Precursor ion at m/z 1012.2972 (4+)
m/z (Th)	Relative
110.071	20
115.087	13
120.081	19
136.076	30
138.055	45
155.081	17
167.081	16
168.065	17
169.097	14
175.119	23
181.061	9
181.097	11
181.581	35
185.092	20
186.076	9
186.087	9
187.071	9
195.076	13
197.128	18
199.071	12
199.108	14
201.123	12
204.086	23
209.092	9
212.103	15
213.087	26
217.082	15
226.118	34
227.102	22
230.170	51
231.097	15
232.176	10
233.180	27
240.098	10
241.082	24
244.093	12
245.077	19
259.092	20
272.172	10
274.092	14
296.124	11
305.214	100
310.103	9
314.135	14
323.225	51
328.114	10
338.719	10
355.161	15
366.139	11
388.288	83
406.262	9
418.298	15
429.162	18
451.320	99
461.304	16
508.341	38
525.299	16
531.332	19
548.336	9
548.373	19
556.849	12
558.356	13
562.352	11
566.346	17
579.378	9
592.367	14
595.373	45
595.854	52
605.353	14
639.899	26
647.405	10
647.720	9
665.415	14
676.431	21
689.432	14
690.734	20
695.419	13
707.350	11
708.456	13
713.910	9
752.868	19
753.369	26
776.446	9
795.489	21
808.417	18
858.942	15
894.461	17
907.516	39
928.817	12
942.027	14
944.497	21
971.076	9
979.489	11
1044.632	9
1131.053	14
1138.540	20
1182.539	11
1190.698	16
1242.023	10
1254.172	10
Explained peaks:
- y1, 175.119
- y2, 272.172
- intact tag, 305.214
- y9^2, 531.332
- y10^2, 595.854
- y16^3, 605.353
- b6^2, 639.899
- b7^2, 689.432
- y6, 695.419
- y16^2, 907.516
- y17-H3PO4^2, 942.027
- y9-NH3, 1044.632
- y10, 1190.698
Best candidate: [+304.2071]-K[+304.2071]IGELEVGQM[+15.9949]ENIS[+79.9663]PGQIIDEPIRPVNIPR (very likely)
Modifications: a TMTpro tag on the N-terminus, a TMTpro tag on K1, oxidation on M10 and phosphorylation on S14; Elemental formula: C162[13C]14H296N43[15N]4O56PS; Theoretical neutral mass: 4045.1568 Da; Intensity explained: 18%; Bonds covered: 8 of 29; Observed mass: 4045.160 Da; Order not shown by the fragments: K1-E6, G8-S14, P15-D20, P22-R24, P25-I28

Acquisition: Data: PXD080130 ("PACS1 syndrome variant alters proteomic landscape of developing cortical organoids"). Sample origin: Homo sapiens. Experimental condition: material: cortical organoids. The digest was prepared with trypsin. Fragmentation was carried out by HCD, with Orbitrap Fusion Lumos as the instrument.